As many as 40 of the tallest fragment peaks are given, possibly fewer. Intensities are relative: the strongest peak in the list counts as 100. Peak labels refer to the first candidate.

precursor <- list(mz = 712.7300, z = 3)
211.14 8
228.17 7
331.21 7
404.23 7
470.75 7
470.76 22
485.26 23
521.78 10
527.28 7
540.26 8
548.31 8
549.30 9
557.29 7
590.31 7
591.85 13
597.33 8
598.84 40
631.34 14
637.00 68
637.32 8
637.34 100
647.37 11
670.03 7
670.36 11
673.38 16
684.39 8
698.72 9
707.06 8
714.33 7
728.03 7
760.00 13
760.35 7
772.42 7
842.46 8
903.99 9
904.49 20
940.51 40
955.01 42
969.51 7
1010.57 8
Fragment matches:
- 211.14: b2-NH3
- 470.76: y10++
- 548.31: b11++
- 598.84: b12++
- 637.00: y20+++
- 637.34: y20+++ isotope
- 647.37: b13++
- 670.03: y21+++
- 670.36: y21+++ isotope
- 707.06: precursor-NH3+++
- 772.42: y8
- 842.46: y18++
- 903.99: b19++
- 940.51: y10
- 955.01: y20++
Potential peptides:
- KVPQATAEAKATPAADGKAPLT | 0.90
Elemental formula: C93H158N26O31 | Calculated monoisotopic mass: 2135.1586 Da | Matched intensity: 61% | Cleavages seen: 8 of 21 | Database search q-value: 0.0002 | Taxon: Mus musculus

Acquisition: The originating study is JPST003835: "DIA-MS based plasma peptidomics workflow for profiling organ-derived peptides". The specimen is from Mus musculus. Experimental condition: material: cerebellum; extract: endogenous peptide extract. Digestion enzyme: none used. The data come from timsTOF HT.